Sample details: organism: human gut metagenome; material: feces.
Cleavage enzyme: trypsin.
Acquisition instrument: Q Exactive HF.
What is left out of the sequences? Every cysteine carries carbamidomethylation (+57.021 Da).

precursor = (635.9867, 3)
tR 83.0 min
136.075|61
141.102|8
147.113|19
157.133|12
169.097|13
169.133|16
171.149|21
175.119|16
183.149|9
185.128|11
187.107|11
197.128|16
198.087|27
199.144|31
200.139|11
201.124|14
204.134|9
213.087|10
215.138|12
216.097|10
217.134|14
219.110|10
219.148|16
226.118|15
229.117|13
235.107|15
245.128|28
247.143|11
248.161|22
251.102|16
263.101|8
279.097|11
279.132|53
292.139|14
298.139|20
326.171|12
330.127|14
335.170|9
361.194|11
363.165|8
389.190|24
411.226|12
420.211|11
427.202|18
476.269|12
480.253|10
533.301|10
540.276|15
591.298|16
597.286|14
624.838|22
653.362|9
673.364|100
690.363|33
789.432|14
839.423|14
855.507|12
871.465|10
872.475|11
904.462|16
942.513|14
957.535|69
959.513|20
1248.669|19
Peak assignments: 147.113 y1 +K, 248.161 y2 +T, 476.269 y4 +DI, 591.298 y5 +D, 690.363 y6 +V, 789.432 y7 +V, 904.462 y8 +D, 540.276 b5, 653.362 b6 +L, 839.423 b8 +AD, 420.211 b8²⁺, 226.118 b2-NH3, 298.139 int PAE, 330.127 int VDD, 411.226 int PAEL, 597.286 int PAELAD, 136.075 immonium Y
First choice: NKPAELADYDVVDDITK
Confidence: firm, 99%
Alternative assignments: none found
PTMs: none; Formula: C83H132N20O31; Calculated mass: 1904.9367 Da; Mass error: +0.8 ppm; Precursor neutral mass: 1904.938 Da; Order not fixed by the main ion series: N1-E5, A7-D8, D14-I15